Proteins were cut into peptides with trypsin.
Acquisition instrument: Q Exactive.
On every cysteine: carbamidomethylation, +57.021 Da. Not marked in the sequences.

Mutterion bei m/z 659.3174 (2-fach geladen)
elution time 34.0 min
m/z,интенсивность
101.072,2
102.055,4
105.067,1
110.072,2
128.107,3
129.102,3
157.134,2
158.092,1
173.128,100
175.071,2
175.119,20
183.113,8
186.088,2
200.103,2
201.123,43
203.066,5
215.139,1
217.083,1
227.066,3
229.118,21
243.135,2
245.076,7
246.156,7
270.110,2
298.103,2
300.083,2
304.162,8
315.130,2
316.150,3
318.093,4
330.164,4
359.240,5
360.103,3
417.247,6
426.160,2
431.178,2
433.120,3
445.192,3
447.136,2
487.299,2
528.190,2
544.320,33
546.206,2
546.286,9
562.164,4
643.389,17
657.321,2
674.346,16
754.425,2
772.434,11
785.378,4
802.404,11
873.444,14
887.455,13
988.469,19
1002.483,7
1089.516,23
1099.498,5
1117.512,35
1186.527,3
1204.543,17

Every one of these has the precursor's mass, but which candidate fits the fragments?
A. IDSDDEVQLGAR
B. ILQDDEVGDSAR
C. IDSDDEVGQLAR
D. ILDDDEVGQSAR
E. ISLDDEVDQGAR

IDSDDEVGQLAR, option C.

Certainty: 99%
Peak assignments:
101.072,immonium Q
102.055,immonium E
158.092,y1-17
175.071,internal DS-28
175.119,y1
186.088,internal GQ
201.123,a2
203.066,internal DS
217.083,internal DE-28
227.066,internal DE-18
229.118,b2
245.076,internal DE
246.156,y2
300.083,internal DSD-18
316.150,b3
318.093,internal DSD
359.240,y3
360.103,internal DDE
431.178,b4
433.120,internal DSDD
447.136,internal SDDE
487.299,y4
528.190,b5-18
544.320,y5
546.206,b5
643.389,y6
754.425,y7-18
772.434,y7
887.455,y8
1002.483,y9
1089.516,y10
1186.527,y11-18
1204.543,y11